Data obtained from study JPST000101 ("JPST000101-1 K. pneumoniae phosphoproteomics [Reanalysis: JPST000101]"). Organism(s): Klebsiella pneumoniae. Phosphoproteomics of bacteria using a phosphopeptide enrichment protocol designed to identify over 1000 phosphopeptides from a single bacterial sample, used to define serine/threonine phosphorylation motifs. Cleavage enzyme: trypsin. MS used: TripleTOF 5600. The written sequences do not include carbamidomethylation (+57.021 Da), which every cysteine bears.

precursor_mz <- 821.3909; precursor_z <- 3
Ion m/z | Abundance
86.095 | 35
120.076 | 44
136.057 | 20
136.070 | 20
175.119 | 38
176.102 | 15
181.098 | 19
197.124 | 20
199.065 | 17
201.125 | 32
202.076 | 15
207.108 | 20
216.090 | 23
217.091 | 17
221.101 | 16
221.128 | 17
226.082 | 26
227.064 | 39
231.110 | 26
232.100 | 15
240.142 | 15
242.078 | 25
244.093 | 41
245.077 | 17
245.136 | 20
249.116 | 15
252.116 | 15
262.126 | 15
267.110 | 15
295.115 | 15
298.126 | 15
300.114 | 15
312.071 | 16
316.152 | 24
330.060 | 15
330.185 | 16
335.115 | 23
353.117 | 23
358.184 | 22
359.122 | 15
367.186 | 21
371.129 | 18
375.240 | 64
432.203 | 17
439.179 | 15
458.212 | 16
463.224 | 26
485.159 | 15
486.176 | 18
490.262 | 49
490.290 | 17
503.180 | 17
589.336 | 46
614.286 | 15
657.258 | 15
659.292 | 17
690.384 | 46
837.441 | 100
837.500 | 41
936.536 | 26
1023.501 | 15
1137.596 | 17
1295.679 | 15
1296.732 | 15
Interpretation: NEDGSISFSTEGTNSVFTVDLSR, firm
Calculated mass: 2461.1245 Da
Error: +10.7 ppm
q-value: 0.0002
Annotated peaks: L/I immonium (86.095); y1 (175.119); b2-H2O (226.082); b2-NH3 (227.064); b2 (244.093); internal TVD (316.152); b3 (359.122); y3 (375.240); internal FTVD (463.224); b5-H2O (485.159); y4 (490.262); b5 (503.180); y5 (589.336); y6 (690.384); y7 (837.441); y8 (936.536); y10 (1137.596); y12 (1295.679)